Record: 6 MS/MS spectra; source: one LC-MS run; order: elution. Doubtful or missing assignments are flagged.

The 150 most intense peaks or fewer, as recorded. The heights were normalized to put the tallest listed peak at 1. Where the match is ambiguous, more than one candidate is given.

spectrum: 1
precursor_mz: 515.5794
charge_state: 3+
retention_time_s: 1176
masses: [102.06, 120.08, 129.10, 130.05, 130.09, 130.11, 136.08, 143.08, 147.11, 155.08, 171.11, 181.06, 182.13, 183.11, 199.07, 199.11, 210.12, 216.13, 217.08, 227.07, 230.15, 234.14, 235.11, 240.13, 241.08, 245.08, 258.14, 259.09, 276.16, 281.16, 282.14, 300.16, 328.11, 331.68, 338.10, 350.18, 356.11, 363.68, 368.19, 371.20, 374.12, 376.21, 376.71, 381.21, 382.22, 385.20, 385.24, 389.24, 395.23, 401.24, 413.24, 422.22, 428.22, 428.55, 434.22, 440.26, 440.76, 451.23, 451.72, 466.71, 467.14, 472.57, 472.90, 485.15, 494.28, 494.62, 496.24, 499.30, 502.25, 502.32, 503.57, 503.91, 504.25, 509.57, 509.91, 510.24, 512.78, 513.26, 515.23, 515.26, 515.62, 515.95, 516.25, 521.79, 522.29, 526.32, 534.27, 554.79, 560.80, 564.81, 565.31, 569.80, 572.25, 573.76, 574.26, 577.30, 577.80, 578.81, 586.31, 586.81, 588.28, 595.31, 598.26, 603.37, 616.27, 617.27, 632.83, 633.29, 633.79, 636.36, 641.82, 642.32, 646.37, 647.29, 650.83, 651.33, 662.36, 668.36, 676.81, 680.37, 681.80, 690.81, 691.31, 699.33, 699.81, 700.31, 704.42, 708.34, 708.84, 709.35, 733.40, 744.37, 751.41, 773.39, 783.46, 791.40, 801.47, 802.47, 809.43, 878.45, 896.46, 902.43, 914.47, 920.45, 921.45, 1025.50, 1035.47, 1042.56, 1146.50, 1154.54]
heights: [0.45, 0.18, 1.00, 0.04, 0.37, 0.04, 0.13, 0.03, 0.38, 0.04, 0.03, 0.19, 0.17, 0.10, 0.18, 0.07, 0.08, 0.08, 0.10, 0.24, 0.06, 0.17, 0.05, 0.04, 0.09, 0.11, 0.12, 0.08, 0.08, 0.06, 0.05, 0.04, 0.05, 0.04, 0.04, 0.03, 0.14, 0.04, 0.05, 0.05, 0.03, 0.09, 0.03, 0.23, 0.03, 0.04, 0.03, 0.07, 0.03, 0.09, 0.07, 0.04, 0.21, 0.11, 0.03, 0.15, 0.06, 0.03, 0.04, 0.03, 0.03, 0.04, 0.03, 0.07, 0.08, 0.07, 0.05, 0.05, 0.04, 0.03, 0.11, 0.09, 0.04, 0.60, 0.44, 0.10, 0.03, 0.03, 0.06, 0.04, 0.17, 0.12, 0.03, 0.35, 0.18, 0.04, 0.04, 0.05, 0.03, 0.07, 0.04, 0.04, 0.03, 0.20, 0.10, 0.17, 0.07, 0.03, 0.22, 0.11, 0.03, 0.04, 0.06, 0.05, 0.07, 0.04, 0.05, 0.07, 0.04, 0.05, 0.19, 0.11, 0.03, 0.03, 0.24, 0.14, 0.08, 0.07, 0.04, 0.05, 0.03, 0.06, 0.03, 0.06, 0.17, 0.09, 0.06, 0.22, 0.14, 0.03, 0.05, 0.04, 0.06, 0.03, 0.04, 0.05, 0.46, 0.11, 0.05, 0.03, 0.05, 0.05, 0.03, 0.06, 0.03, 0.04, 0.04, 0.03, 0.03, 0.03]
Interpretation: EDEEYKRVDFSK
Chance of being right: 99%
Bonds covered: 11 of 11
What each peak is: 102.06 -> a1, 120.08 -> Imm-F, 129.10 -> y1-18, 130.09 -> y1-17, 130.11 -> y1-18 M+1, 136.08 -> Imm-Y, 147.11 -> y1, 216.13 -> y2-18, 217.08 -> a2, 227.07 -> b2-18, 234.14 -> y2, 235.11 -> internal-FS, 241.08 -> internal-EE-18, 245.08 -> b2, 259.09 -> internal-EE, 356.11 -> b3-18, 371.20 -> internal-RVD, 374.12 -> b3, 376.21 -> y6^2, 376.71 -> y6^2 M+1, 381.21 -> y3, 382.22 -> y3 M+1, 434.22 -> y10^3, 440.26 -> y7^2, 440.76 -> y7^2 M+1, 466.71 -> b7-18^2, 472.57 -> y11^3, 472.90 -> y11^3 M+1, 485.15 -> b4-18, 496.24 -> y4, 499.30 -> internal-KRVD, 509.57 -> prec-18^3, 509.91 -> prec-18^3 M+1, 510.24 -> prec-18^3 M+2, 512.78 -> y8-18^2, 521.79 -> y8^2, 522.29 -> y8^2 M+1, 573.76 -> b9-18^2, 574.26 -> b9-18^2 M+1, 577.30 -> y5-18, 586.31 -> y9^2, 586.81 -> y9^2 M+1, 595.31 -> y5, 641.82 -> y10-18^2, 642.32 -> y10-18^2 M+1, 647.29 -> b10-18^2, 650.83 -> y10^2, 651.33 -> y10^2 M+1, 690.81 -> b11-18^2, 691.31 -> b11-18^2 M+1, 699.81 -> b11^2, 700.31 -> b11^2 M+1, 708.34 -> y11^2, 708.84 -> y11^2 M+1, 709.35 -> y11^2 M+2, 733.40 -> y6-18, 751.41 -> y6, 1042.56 -> y8, 1146.50 -> b9-18

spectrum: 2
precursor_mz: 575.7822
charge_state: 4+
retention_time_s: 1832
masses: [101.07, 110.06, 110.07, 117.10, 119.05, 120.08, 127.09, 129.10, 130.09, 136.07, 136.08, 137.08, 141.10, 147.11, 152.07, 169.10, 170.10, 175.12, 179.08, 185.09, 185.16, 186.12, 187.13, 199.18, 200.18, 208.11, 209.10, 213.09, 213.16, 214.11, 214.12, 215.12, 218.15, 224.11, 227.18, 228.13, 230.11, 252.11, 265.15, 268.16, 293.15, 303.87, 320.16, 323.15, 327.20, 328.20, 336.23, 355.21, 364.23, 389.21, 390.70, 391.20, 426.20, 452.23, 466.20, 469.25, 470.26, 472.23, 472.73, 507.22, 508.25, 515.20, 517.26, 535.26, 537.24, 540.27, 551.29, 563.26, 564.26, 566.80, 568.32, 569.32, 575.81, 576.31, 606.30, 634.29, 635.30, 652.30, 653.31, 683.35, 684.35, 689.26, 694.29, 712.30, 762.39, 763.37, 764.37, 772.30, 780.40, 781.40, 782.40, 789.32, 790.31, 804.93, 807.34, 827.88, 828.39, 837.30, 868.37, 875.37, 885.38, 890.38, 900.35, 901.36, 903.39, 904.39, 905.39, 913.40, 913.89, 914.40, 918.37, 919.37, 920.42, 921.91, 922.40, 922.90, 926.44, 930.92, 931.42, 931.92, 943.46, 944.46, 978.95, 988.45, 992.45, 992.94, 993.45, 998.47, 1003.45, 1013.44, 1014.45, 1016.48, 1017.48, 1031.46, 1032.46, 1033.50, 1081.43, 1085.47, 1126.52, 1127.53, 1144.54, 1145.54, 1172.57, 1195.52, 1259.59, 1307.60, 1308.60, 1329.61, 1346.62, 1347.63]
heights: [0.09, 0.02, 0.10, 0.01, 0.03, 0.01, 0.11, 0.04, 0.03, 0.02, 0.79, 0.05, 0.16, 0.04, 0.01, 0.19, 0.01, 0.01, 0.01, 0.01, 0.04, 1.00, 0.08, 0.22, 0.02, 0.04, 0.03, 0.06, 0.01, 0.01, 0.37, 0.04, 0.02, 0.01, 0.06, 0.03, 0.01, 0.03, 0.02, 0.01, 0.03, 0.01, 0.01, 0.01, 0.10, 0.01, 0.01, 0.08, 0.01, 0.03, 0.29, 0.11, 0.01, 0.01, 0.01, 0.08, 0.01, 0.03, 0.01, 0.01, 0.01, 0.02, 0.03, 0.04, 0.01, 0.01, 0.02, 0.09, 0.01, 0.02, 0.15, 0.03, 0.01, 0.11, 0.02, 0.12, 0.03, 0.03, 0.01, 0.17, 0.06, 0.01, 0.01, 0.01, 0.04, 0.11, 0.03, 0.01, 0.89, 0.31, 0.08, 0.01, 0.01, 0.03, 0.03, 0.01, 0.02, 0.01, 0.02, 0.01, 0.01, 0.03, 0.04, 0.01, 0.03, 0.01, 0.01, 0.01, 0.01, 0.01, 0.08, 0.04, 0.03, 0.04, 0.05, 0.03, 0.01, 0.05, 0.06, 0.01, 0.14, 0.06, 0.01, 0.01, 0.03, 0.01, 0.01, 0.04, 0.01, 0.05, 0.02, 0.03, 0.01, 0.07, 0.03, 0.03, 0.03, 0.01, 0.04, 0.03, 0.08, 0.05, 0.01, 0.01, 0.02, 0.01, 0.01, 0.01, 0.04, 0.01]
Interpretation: none found

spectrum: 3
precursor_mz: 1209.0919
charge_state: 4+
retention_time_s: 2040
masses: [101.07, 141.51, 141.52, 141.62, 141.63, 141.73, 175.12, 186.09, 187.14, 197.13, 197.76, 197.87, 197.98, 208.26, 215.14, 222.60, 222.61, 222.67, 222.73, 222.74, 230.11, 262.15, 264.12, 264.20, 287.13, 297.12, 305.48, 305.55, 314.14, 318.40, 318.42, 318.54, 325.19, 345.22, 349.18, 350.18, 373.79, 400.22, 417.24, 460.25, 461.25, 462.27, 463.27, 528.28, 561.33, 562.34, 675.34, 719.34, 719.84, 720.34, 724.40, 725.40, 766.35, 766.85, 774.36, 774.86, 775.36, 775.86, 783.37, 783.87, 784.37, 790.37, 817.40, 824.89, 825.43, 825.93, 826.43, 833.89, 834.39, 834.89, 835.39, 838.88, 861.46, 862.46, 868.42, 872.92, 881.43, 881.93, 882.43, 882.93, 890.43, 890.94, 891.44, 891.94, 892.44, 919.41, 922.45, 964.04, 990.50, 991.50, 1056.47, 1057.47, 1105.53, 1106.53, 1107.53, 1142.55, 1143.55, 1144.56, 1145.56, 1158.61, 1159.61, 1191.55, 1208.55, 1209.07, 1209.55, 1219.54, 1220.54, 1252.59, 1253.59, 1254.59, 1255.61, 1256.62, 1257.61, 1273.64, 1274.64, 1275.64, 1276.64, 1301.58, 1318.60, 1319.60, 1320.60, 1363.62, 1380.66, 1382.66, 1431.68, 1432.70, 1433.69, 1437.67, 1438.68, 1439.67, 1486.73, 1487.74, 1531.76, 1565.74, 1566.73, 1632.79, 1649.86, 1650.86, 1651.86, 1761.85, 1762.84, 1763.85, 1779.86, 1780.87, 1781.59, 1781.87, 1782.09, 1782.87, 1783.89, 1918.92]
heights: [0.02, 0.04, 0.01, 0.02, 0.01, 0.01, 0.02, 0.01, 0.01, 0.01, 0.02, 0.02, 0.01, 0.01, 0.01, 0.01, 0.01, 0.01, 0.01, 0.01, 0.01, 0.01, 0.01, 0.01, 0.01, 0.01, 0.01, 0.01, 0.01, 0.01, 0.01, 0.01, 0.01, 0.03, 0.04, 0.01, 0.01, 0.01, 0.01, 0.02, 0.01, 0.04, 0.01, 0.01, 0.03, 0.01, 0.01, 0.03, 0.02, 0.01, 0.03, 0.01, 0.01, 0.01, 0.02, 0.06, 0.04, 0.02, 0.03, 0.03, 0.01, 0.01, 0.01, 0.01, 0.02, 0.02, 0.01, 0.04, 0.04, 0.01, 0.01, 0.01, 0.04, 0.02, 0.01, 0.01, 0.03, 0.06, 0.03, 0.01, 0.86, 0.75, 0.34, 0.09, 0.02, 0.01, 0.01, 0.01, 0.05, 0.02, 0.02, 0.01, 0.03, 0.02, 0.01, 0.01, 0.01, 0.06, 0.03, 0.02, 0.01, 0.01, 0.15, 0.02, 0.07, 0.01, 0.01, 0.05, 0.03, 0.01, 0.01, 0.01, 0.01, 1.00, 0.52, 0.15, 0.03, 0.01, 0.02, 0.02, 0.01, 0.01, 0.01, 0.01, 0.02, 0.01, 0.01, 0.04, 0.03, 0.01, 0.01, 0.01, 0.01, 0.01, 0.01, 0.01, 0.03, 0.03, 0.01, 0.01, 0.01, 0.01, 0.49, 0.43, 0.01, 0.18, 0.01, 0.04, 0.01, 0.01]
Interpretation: unidentified

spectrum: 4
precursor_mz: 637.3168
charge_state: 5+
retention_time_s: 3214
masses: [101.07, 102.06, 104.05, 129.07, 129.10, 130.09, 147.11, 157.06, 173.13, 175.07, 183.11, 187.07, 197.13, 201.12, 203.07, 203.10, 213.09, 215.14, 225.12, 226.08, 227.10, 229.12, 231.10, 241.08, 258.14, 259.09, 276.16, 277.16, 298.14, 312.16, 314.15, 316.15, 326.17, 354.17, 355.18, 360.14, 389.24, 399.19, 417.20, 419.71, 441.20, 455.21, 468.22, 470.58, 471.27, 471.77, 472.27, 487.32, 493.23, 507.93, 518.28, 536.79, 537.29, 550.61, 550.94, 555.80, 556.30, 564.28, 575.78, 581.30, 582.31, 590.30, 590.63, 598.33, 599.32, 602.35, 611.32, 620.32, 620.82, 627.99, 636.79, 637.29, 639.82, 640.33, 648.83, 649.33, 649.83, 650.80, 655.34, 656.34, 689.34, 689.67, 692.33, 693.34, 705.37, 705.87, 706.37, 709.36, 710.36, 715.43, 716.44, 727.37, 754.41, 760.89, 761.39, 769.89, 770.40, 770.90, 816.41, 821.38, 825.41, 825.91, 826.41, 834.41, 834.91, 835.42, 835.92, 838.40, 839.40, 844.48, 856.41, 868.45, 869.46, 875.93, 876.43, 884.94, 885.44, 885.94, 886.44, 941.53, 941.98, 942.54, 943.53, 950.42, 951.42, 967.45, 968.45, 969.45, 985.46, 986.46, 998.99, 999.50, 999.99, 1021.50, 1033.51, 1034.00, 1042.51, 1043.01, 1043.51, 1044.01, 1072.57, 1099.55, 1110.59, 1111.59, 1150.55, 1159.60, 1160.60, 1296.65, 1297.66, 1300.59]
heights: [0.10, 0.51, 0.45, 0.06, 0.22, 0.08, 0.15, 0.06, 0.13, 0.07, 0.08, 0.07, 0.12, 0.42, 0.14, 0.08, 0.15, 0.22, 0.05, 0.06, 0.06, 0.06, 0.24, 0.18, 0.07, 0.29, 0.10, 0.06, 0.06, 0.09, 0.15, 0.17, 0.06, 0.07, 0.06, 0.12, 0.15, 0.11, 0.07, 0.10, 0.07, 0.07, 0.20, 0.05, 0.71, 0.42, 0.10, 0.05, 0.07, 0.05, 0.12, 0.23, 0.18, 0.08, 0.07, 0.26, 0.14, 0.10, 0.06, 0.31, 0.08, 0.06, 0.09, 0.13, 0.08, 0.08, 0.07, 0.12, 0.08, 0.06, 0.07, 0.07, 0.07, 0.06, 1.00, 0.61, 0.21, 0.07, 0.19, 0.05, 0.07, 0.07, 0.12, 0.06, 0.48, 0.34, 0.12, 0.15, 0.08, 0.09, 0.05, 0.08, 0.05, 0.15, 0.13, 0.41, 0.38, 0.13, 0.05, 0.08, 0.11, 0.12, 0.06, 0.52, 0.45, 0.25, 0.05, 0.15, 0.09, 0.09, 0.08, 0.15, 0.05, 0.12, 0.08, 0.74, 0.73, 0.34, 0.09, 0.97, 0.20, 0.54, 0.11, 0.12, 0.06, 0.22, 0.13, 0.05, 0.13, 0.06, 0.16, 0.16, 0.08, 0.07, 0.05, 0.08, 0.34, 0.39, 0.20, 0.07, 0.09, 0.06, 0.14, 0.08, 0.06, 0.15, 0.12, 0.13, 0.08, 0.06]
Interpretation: no peptide assigned

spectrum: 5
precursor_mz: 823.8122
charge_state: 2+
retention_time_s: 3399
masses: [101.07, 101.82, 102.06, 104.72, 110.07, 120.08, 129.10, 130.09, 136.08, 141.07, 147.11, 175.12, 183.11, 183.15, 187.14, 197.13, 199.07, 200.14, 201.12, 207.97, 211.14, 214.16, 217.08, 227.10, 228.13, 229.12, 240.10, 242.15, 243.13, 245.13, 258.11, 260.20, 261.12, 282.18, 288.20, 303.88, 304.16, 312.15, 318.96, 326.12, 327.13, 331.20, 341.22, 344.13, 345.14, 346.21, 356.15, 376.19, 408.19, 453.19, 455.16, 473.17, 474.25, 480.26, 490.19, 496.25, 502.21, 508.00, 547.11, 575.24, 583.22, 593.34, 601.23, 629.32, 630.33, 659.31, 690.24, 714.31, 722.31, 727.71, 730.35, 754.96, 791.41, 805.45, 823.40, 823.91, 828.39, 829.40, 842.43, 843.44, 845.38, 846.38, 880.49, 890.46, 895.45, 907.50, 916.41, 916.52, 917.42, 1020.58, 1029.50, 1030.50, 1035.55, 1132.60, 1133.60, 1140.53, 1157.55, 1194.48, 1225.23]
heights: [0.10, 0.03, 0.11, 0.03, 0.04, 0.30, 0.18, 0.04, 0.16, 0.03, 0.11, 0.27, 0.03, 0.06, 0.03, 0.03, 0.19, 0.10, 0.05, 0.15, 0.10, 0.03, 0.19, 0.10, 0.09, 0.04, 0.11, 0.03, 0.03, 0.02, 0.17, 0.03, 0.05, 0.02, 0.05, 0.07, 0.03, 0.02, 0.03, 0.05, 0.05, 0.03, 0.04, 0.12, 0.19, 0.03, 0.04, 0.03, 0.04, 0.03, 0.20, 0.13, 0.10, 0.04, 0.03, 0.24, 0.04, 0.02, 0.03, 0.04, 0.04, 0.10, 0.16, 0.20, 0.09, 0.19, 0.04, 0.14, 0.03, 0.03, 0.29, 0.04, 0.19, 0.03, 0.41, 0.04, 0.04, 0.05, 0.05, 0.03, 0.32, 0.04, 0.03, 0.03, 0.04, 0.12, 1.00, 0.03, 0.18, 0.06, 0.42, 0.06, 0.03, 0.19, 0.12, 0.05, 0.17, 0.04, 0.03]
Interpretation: unknown

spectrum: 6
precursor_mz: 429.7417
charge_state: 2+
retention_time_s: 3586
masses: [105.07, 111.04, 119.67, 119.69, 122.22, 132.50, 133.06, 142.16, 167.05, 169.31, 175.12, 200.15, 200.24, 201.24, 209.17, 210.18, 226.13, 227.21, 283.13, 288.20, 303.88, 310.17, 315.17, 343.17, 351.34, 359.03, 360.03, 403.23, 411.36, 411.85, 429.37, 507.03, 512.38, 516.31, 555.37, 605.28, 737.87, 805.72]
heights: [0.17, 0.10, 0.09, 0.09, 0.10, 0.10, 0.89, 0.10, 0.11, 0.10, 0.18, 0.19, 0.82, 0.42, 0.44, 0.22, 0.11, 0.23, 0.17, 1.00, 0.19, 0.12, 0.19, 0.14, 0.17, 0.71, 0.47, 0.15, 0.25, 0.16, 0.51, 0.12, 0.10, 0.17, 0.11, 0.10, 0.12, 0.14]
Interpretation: unidentified

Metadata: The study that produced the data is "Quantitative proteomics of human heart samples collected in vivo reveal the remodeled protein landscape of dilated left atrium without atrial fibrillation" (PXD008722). The sample analysed here came from Homo sapiens. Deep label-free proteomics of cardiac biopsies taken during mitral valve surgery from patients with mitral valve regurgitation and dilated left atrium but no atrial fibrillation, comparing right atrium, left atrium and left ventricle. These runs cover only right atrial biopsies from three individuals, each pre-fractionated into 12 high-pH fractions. The sample: material: right atrium biopsy; clinical group: mitral valve regurgitation; fraction: 12. Cleaved with trypsin. Spectra were recorded on Q Exactive using HCD fragmentation.